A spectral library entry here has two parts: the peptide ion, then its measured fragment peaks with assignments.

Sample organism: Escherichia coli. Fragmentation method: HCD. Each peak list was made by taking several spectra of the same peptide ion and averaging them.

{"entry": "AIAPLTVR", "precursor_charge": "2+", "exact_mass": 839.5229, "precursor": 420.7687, "mzs": [70.066, 72.081, 74.061, 84.045, 84.081, 86.097, 101.071, 102.055, 104.053, 110.072, 116.071, 120.081, 129.102, 130.086, 133.043, 136.076, 141.102, 143.118, 147.113, 157.134, 158.092, 166.086, 169.097, 169.133, 171.113, 175.119, 183.149, 185.128, 185.164, 187.144, 197.128, 211.144, 242.150, 256.166, 274.187, 293.189, 375.235, 488.319, 585.372, 656.409], "intensities": [58, 31, 7, 5, 12, 100, 5, 3, 4, 13, 4, 25, 15, 7, 7, 9, 14, 25, 10, 88, 6, 8, 10, 4, 5, 39, 13, 52, 3, 3, 3, 8, 4, 5, 7, 29, 14, 14, 34, 28], "ion": ["imm(P)", "imm(V)", "imm(T)", "", "", "imm(L/I)", "", "", "", "", "", "", "", "", "", "", "int(AP-CO)", "", "", "a2", "y1-NH3", "", "int(AP)", "", "", "y1", "int(PL-CO)", "b2", "", "", "", "int(PL)", "", "b3", "y2", "y5^2", "y3", "y4", "y5", "y6"]}
Certainty: 99%

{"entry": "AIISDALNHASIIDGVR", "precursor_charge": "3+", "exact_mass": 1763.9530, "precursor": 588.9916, "mzs": [129.102, 130.066, 157.133, 175.120, 185.128, 213.094, 240.130, 252.109, 274.103, 303.933, 304.013, 331.208, 332.185, 362.153, 377.193, 408.804, 446.236, 475.202, 484.266, 514.300, 541.290, 559.322, 627.365, 633.362, 726.370, 734.373, 759.427, 790.922, 791.419, 830.472, 967.525, 1057.538, 1081.583, 1082.548, 1194.577, 1643.301], "intensities": [60, 11, 100, 19, 30, 11, 12, 14, 29, 15, 22, 50, 17, 11, 10, 11, 13, 21, 14, 12, 11, 14, 11, 16, 13, 32, 40, 17, 20, 53, 25, 13, 23, 10, 10, 11], "ion": ["", "", "a2", "y1", "b2", "", "", "int(NH)", "int(SDA)", "", "", "y3", "", "", "", "", "y4", "", "y9^2", "", "y10^2", "y5", "", "y12^2", "", "y14^2", "y7", "y15^2", "y15^2 iso1", "y8", "y9", "", "y10", "", "", ""]}
Certainty: 99%